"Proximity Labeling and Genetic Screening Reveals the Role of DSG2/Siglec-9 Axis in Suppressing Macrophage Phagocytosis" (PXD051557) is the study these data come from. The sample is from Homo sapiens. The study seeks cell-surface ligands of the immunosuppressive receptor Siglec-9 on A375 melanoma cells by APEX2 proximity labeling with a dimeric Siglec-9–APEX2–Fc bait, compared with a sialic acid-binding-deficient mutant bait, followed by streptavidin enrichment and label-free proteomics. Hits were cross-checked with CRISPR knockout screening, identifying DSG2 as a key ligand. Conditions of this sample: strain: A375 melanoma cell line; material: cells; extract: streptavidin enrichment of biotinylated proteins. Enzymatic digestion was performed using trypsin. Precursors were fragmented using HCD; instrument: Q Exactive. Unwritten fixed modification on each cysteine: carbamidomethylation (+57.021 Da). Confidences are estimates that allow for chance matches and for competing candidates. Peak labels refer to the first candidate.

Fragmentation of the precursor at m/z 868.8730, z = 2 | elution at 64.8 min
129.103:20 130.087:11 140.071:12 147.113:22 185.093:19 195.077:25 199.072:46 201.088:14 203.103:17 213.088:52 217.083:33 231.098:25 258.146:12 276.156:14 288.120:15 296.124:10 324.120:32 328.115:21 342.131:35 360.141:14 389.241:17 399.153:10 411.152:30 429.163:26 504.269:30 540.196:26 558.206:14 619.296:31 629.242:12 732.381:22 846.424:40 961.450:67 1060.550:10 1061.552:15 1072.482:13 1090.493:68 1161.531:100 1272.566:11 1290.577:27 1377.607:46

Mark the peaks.
147.113 [y1]; 276.156 [y2]; 389.241 [y3]; 504.269 [y4]; 619.296 [y5]; 732.381 [y6]; 846.424 [y7]; 961.450 [y8]; 1090.493 [y9]; 1161.531 [y10]; 1290.577 [y11]; 1377.607 [y12]; 231.098 [b2]; 360.141 [b3]; 129.103 [y1-18]; 130.087 [y1-17]; 258.146 [y2-18]; 1072.482 [y9-18]; 1272.566 [y11-18]; 213.088 [b2-18]; 342.131 [b3-18]; 429.163 [b4-18]; 558.206 [b5-18]; 629.242 [b6-18]; 203.103 [a2]; 199.072 [int. ES-18]; 201.088 [int. EA]; 217.083 [int. ES]; 288.120 [int. SEA]

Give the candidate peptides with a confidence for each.
ETESEAEDNLDDLEK
Match probability: 99%
Other candidates: n/a

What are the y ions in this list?
y1, y2, y3, y4, y5, y6, y7, y8, y9, y10, y11 and y12.

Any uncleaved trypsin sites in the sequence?
It has none.

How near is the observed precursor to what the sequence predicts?
The deviation from the calculated m/z of 868.8709 is +2.4 ppm.